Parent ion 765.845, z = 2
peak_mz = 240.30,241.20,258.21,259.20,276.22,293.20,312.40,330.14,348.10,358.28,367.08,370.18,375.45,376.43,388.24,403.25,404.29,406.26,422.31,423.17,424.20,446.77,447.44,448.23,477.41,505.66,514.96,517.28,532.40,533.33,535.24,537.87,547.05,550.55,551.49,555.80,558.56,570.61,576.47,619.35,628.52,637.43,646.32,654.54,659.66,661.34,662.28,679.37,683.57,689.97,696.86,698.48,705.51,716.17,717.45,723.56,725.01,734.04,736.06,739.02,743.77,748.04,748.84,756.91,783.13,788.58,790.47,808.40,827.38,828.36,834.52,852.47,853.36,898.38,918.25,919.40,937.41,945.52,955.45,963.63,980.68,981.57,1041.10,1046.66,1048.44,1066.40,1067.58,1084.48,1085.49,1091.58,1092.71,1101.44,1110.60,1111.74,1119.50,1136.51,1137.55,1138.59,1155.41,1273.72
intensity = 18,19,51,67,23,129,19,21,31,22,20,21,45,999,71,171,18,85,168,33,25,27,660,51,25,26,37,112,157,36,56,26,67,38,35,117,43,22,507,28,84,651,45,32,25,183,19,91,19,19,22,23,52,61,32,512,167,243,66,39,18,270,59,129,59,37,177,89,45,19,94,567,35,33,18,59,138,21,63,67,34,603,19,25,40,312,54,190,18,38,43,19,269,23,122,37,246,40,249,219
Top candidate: EQYEEEM(ox)EAK(tmt) (very high)
Mods: oxidation on M7 and a TMT 6/10/11-plex tag on K10 | Formula: C61[13C]4H100N13[15N]O26S | Backbone bonds with an ion: 8 of 9 | Measured neutral mass: 1529.675 Da | Residues the ladder does not order: E1-Q2
Labelled peaks: y1 +K(tmt) 376.43; y2 +A 447.44; y3 +E 576.47; y4 +M(ox) 723.56; y5 +E 852.47; y6 +E 981.57; y7 +E 1110.60; y7^2 555.80; y8 +Y 1273.72; y8^2 637.43; b2 +EQ 258.21; b5 +YEE 679.37; b6 +E 808.40; b7 +M(ox) 955.45; b8 +E 1084.48; b9 +A 1155.41; y1-18 358.28; y4-18 705.51; y5-18 834.52; y6-18 963.63; y8-18^2 628.52; b2-17 241.20; b3-18 403.25; b4-18 532.40; b5-18 661.34; b6-18 790.47; b7-18 937.41; b8-18 1066.40; b9-18 1137.55; p-18^2 756.91; y5 M+1 853.36; b8 M+1 1085.49; y7 M+1 1111.74

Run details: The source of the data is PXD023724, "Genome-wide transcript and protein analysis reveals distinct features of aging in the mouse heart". The sample was sourced from Mus musculus. Conditions of this sample: strain: Diversity Outbred; material: heart; mixed in run: 10 mice of ages 6, 12 and 18 months, both sexes. Peptides were generated by digestion with trypsin. Acquisition details: instrument Orbitrap Fusion, fragmentation CID. Expect fragment mass errors of up to 0.5 m/z.